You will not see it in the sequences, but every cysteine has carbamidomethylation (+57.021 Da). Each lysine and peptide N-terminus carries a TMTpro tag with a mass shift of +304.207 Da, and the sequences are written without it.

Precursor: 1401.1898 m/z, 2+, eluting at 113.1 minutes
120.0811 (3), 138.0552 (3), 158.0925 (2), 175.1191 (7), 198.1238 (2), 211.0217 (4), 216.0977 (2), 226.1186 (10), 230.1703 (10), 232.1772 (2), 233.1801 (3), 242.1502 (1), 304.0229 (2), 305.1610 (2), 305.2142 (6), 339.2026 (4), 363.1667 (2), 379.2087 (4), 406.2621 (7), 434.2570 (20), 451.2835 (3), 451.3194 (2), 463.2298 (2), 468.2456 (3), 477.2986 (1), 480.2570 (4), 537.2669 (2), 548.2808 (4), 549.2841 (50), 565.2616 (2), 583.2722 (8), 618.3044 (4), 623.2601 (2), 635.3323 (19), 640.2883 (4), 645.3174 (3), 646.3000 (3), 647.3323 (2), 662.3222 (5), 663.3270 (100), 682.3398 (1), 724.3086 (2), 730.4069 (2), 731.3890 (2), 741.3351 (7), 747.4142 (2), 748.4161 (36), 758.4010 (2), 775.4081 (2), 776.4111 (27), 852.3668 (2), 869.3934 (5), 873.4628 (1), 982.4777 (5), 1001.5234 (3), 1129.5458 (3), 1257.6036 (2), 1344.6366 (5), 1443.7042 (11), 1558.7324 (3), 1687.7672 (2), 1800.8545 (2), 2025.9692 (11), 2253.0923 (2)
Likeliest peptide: EDNIPQLEDVSQFLQTCTGFR
Match confidence: 99%
Modifications: only the fixed ones; Chemical formula: C115[13C]7H190N30[15N]2O41S; Error: -0.4 ppm; Explained intensity: 88%; Bonds covered: 19 of 20; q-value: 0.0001; Protein match: Phenylalanine-4-hydroxylase (Pah, P04176); Organism: Rattus norvegicus; Measured neutral mass: 2800.365 Da; Order not fixed by the main ion series: G19-F20
Assigned peaks:
y1: 175.1191
y3: 379.2087
y4: 480.2570
y5: 640.2883
y6: 741.3351
y7: 869.3934
y8: 982.4777
y9: 1129.5458
y10: 1257.6036
y11: 1344.6366
y12: 1443.7042
y13: 1558.7324
y14: 1687.7672
y15: 1800.8545
y17: 2025.9692
y19: 2253.0923
b1: 434.2570
b2: 549.2841
b3: 663.3270
b4: 776.4111
b5: 873.4628
b6: 1001.5234
y1-NH3: 158.0925
y2-NH3: 305.1610
y4-NH3: 463.2298
y5-NH3: 623.2601
y6-NH3: 724.3086
y7-NH3: 852.3668
b3-H2O: 645.3174
b3-NH3: 646.3000
b4-H2O: 758.4010
a1: 406.2621
a3: 635.3323
a4: 748.4161
int(PQ-CO): 198.1238
int(SQ): 216.0977
int(PQ): 226.1186
int(QL): 242.1502
int(IPQ): 339.2026
int(SQF): 363.1667
int(PQLE): 468.2456
int(PQLED): 583.2722
int(PQLEDV): 682.3398
imm(F): 120.0811
tag ion: 305.2142

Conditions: The sample material stems from Rattus norvegicus. Experimental condition: strain: Wistar (RjHan:WI), male; material: liver; fraction: 2. Protease for the digest: trypsin. Recorded with HCD fragmentation (instrument: Q Exactive HF).